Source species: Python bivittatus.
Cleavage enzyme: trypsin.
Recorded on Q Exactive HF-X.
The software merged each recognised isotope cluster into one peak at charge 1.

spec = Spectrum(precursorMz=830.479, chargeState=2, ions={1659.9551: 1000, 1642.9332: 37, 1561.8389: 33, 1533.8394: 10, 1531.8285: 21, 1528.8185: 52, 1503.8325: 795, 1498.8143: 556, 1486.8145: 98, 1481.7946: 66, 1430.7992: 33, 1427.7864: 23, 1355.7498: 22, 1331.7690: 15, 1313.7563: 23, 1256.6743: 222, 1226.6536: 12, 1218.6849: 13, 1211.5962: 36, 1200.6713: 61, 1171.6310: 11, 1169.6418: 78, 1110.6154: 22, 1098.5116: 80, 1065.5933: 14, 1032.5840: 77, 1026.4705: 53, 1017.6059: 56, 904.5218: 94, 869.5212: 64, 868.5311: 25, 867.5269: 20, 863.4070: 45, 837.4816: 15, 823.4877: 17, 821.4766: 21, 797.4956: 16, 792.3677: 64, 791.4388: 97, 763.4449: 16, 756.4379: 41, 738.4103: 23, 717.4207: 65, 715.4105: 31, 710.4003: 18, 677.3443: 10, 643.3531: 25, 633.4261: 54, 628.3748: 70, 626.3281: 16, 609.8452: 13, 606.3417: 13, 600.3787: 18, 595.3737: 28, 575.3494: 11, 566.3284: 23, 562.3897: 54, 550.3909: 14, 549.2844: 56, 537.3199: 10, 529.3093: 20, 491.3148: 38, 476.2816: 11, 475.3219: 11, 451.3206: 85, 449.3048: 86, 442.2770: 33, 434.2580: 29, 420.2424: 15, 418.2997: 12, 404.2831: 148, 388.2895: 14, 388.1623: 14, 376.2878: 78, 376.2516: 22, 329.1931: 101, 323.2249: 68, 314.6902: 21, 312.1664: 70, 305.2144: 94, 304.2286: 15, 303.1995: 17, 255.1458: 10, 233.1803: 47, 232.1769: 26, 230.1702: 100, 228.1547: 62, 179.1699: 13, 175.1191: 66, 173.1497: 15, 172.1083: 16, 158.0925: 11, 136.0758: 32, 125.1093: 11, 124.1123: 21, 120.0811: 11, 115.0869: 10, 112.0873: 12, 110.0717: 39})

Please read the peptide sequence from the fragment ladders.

Converting the precursor at m/z 830.479 (2+) to neutral mass gives 1658.943 Da.

Take water plus a proton (19.018) as the start and read the y series from the C-terminus:
y1 175.1191: +156.1013 = R
y3 329.1931: +154.0740 = a gap that may be G + P (this step gives no order)
y4 442.2770: +113.0839 = L/I
y5 529.3093: +87.0323 = S
y6 643.3531: +114.0438 = N
y7 756.4379: +113.0848 = L/I
y8 869.5212: +113.0833 = L/I
y9 1032.5840: +163.0628 = Y
y10 1169.6418: +137.0578 = H
y11 1256.6743: +87.0325 = S
End of the y ladder to MH+: 403.28 = V with the terminal +304.21

The b-ion series, read from the N-terminus, with a start of 1.007 (one proton):
b1 404.2831: +403.2758 = V with the terminal +304.21
b2 491.3148: +87.0317 = S
b3 628.3748: +137.0600 = H
b4 791.4388: +163.0640 = Y
b5 904.5218: +113.0830 = L/I
b6 1017.6059: +113.0841 = L/I
b8 1218.6849: +201.0790 = a gap that may be N + S (this step gives no order)
b9 1331.7690: +113.0841 = L/I
From the final b ion to the whole peptide (MH+ minus water): 310.17 = a gap, not read here

That gives (tmtpro)-VSHYLLNSL[154.0740 Da]R; these steps do not settle the rest. L = Leu or Ile.

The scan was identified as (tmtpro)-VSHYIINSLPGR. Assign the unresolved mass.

PG accounts for the 154.0740 gap (calc. 154.074).
Its calculated mass is 1658.943 Da, and the precursor gives 1658.943.

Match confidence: 99%
Fragment assignments: 175.1191 is y1; 329.1931 is y3; 442.2770 is y4; 529.3093 is y5; 643.3531 is y6; 756.4379 is y7; 869.5212 is y8; 1032.5840 is y9; 1169.6418 is y10; 1256.6743 is y11; 404.2831 is b1; 491.3148 is b2; 628.3748 is b3; 791.4388 is b4; 904.5218 is b5; 1017.6059 is b6; 566.3284 is b7 2+; 1218.6849 is b8; 609.8452 is b8 2+; 1331.7690 is b9; 158.0925 is y1-NH3; 312.1664 is y3-NH3; 626.3281 is y6-NH3; 1200.6713 is b8-H2O; 1313.7563 is b9-H2O; 376.2878 is a1; 600.3787 is a3; 763.4449 is a4; 821.4766 is prec-H2O 2+; 1659.9551 is prec; 388.1623 is internal SHY; 110.0717 is imm. H; 112.0873 is imm. R-NH3; 136.0758 is imm. Y; 305.2144 is cleaved tag